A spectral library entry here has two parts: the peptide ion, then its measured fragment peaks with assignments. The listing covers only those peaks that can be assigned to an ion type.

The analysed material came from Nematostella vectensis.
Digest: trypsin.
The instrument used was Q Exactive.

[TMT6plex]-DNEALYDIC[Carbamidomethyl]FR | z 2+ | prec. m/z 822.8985
595.300/100 y4
1050.490/79 b7
175.118/49 y1
772.401/43 b5
659.316/42 b4
230.169/35 tag ion
345.196/33 b1
588.280/33 b3
1300.593/31 y10
1057.508/22 y8
465.190/18 y3-NH3
120.081/18 F immonium
136.075/17 Y immonium
560.286/15 a3
133.043/14 C(cam) immonium
305.160/14 y2-NH3
1163.573/14 b8
935.464/13 b6
814.382/13 parent-NH3²⁺
158.092/12 y1-NH3
322.186/12 y2
986.469/12 y7
459.239/11 b2
710.326/10 y5
873.388/10 y6
112.087/10 R-NH3 immonium
1186.554/9 y9
482.216/8 y3
279.097/8 int. YD
744.409/7 a5
631.319/7 a4
431.243/7 a2
813.888/6 parent-H2O²⁺
274.121/6 int. IC[Carbamidomethyl]
308.105/5 int. C[Carbamidomethyl]F
578.274/4 y4-NH3
1032.478/4 b7-H2O
315.129/4 int. NEA
392.181/4 int. LYD
1323.596/3 b9
463.217/3 int. ALYD
755.375/3 b5-NH3
244.092/3 int. NE
157.108/3 y1-H2O
Confidence: 99%

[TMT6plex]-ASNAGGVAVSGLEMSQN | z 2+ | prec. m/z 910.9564
857.466/100 b8
786.428/66 b7
216.097/56 int. SQ
956.534/51 b9
687.360/46 b6
230.170/38 tag ion
243.108/27 y2-H2O
1100.587/26 b11
1342.713/22 b13
758.434/22 a7
261.119/19 y2
1043.567/19 b10
573.318/18 b4
502.281/17 b3
630.339/16 b5
1082.577/15 b11-H2O
1213.670/14 b12
331.124/13 y3-NH3
348.150/12 y3
387.186/12 int. SGLE
258.144/12 int. AVS
101.071/12 Q immonium
301.207/9 b1
171.112/9 int. VA
243.133/8 int. LE
928.541/8 a9
329.127/7 int. MSQ-H2O
143.118/7 int. VA-CO
1185.678/7 a12
104.053/7 M immonium
300.155/6 int. GLE
545.323/6 a4
198.087/5 int. SQ-H2O
347.137/5 int. MSQ
133.061/5 y1
1314.717/5 a13
388.239/5 b2
Confidence: 99%